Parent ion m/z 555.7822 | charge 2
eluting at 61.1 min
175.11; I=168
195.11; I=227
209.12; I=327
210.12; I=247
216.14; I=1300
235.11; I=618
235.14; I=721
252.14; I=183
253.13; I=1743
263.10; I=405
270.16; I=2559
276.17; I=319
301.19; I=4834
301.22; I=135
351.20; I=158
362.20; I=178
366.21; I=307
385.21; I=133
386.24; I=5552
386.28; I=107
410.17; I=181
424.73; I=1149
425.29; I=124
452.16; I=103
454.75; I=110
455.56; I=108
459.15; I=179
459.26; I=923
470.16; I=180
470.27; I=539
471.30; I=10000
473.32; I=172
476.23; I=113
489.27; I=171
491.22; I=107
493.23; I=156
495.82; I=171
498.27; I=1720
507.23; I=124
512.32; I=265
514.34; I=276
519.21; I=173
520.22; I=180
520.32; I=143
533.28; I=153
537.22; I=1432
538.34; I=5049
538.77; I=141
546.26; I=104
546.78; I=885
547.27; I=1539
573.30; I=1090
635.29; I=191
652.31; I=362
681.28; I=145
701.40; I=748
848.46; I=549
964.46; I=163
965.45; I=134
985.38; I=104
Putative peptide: DFFKNPSQK (high, 99%)
Modified residues: none; Molecular formula: C51H75N13O15; Error: -0.6 ppm; Share of listed intensity explained: 22%; Bond coverage: 7 of 8; Taxon: Homo sapiens
Explained peaks: 235.11 a2; 263.10 b2; 351.20 y6²⁺; 362.20 y3; 410.17 b3; 424.73 y7²⁺; 459.26 y4; 489.27 y8-H2O²⁺; 498.27 y8²⁺; 546.78 precursor-H2O²⁺; 547.27 precursor-NH3²⁺; 573.30 y5; 652.31 b5; 701.40 y6; 848.46 y7; 964.46 b8

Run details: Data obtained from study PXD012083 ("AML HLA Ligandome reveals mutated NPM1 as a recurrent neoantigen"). The sample analysed here came from Homo sapiens. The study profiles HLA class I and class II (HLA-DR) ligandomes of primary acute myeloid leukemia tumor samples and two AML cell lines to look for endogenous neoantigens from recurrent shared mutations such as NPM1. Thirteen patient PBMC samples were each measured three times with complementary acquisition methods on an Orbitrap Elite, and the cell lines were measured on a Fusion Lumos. The sample: material: peripheral blood mononuclear cells; clinical group: acute myeloid leukemia; extract: HLA-bound peptides (immunoprecipitation). Was there a digestion step? No, the peptides were measured without protease treatment. Peptides were fragmented with CID.